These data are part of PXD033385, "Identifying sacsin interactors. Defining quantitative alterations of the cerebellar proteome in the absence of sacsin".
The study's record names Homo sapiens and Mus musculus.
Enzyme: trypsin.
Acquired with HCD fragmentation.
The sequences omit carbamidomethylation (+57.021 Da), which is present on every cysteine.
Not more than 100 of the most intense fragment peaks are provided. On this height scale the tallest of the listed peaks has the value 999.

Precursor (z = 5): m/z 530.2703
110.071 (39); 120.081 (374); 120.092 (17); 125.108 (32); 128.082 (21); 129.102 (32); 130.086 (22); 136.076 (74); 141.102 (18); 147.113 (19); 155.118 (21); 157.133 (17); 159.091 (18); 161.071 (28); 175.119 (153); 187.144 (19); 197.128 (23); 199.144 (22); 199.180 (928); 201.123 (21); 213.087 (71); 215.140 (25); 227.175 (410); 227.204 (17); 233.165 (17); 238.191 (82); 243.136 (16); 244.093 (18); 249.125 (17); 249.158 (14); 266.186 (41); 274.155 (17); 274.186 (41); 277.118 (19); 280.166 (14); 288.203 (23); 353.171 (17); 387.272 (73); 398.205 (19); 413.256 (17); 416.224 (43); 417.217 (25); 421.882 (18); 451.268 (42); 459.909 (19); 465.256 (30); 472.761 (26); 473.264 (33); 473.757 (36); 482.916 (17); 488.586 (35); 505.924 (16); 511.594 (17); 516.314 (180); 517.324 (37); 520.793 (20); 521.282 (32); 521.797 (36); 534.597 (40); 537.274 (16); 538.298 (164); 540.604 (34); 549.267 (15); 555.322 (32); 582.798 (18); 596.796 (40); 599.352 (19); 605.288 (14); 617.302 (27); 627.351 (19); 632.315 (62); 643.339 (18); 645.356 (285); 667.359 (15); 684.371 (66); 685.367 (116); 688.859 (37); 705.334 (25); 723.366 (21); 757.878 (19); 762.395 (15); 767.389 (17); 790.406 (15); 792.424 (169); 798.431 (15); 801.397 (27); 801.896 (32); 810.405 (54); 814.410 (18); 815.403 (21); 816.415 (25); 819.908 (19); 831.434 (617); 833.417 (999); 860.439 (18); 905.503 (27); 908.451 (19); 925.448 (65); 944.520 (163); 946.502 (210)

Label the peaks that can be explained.
120.081 immonium F, 538.298 y4, 175.119 y1, 685.367 y5, 136.076 immonium Y, 925.448 b17++, 632.315 b11++, 810.405 b15-H2O++, 451.268 y3, 596.796 b10++, 110.071 immonium H, 688.859 b12++, 488.586 b13+++, 617.302 b17+++, 288.203 y2, 723.366 b13-H2O++, 599.352 b5, 398.205 b10+++, 908.451 b8, 421.882 b11+++, 767.389 b14-NH3++, 667.359 y5-H2O

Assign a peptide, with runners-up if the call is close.
ERSLLHGDFHALSSSPDLFSYIR
Probability correct: 0.99

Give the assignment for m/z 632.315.
At m/z 632.315: b11++, corresponding to the first 11 residues (ERSLLHGDFHA), charge 2+.

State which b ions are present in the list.
b5, b8, b10, b11, b12, b13 and b17.

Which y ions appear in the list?
y1, y2, y3, y4 and y5.